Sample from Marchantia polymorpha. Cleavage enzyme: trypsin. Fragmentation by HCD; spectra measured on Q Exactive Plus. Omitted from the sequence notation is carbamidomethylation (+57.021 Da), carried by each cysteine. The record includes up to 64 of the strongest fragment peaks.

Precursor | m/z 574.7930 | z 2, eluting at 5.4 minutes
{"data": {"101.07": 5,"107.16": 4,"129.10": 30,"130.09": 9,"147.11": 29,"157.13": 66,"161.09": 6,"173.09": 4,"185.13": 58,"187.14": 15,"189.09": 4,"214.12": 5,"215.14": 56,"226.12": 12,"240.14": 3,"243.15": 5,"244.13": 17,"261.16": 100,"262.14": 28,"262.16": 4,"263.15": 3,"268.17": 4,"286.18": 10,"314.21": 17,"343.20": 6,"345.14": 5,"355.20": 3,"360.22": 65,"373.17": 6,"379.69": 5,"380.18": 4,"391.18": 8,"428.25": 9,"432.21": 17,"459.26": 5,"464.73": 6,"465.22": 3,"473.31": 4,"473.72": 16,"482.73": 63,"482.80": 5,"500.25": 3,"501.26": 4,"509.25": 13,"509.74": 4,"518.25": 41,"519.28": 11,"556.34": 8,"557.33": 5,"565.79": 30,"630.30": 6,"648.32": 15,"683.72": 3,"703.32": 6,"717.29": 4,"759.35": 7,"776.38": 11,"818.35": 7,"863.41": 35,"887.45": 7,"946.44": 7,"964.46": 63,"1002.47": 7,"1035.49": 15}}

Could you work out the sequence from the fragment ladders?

Neutral mass 1147.571 Da (precursor m/z 574.7930, 2+).

y ladder, read from the C-terminal end, beginning with water plus a proton (19.018):
y1 147.11: +128.09 = K
y2 262.14: +115.03 = D
y3 391.18: +129.04 = E
y4 519.28: +128.10 = K
y5 648.32: +129.04 = E
y6 776.38: +128.06 = Q
y7 863.41: +87.03 = S
y8 964.46: +101.05 = T
y9 1035.49: +71.03 = A
What is left from the last y ion to MH+: 113.09 = L/I

From the N-terminus, the b series, with one proton (1.007) as its origin:
b2 185.13: +184.12 = tentatively A + L/I, order unknown
b3 286.18: +101.05 = T
b5 501.26: +215.08 = tentatively N + T, or Q + S, order unknown
b6 630.30: +129.04 = E
b8 887.45: +257.15 = tentatively E + K, or R + T, order unknown
b9 1002.47: +115.02 = D
Mass difference, last b ion to MH+ minus H2O: 128.10 = K

The matching peptide is LATSQEKEDK; 1147.572 Da is its calculated mass. Note that the steps do not separate L from I.

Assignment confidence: very high, 99%
Assigned peaks: Imm-Q 101.07 | y1-18 129.10 | y1-17 130.09 | y1 147.11 | a2 157.13 | int TS-28 161.09 | int AT 173.09 | b2 185.13 | int TS 189.09 | y2-18 244.13 | y2 262.14 | b3-18 268.17 | b3 286.18 | int SQE 345.14 | b4-18 355.20 | y3-18 373.17 | y6-18^2 379.69 | y6-17^2 380.18 | y3 391.18 | y7^2 432.21 | y8-18^2 473.72 | y8^2 482.73 | b5 501.26 | y9-18^2 509.25 | y9-17^2 509.74 | y9^2 518.25 | y4 519.28 | precursor-18^2 565.79 | b6 630.30 | y5 648.32 | y6-17 759.35 | y6 776.38 | y7 863.41 | b8 887.45 | y8-18 946.44 | y8 964.46 | b9 1002.47 | y9 1035.49